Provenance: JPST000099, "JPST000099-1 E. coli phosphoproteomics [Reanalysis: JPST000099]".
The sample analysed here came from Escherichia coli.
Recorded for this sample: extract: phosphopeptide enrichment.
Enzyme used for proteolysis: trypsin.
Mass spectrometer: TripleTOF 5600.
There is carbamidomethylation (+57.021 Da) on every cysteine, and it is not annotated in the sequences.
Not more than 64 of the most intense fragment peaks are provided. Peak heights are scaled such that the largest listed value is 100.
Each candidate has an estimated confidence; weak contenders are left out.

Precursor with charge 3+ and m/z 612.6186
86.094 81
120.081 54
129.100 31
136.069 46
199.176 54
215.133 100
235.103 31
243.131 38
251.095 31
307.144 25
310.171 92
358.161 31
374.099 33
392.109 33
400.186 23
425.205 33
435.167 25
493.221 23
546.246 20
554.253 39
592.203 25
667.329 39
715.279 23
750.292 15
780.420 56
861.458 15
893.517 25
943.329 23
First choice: GFEM[+15.9949]DFAELLLEDYK
How sure: good, 90%
Mods: oxidation on M4; Molecular formula: C84H122N16O28S; Calculated monoisotopic mass: 1834.8335 Da; Precursor error: +0.2 ppm; Intensity explained: 40%; Bond coverage: 5 of 14; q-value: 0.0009; Residues the ladder does not order: G1-L9, Y14-K15
Peak labels:
86.094 81 Imm-L/I
120.081 54 Imm-F
129.100 31 ?
136.069 46 ?
199.176 54 ?
215.133 100 ?
235.103 31 ?
243.131 38 ?
251.095 31 ?
307.144 25 ?
310.171 92 y2
358.161 31 internal LED
374.099 33 ?
392.109 33 ?
400.186 23 ?
425.205 33 y3
435.167 25 ?
493.221 23 ?
546.246 20 ?
554.253 39 y4
592.203 25 ?
667.329 39 y5
715.279 23 ?
750.292 15 ?
780.420 56 y6
861.458 15 ?
893.517 25 ?
943.329 23 ?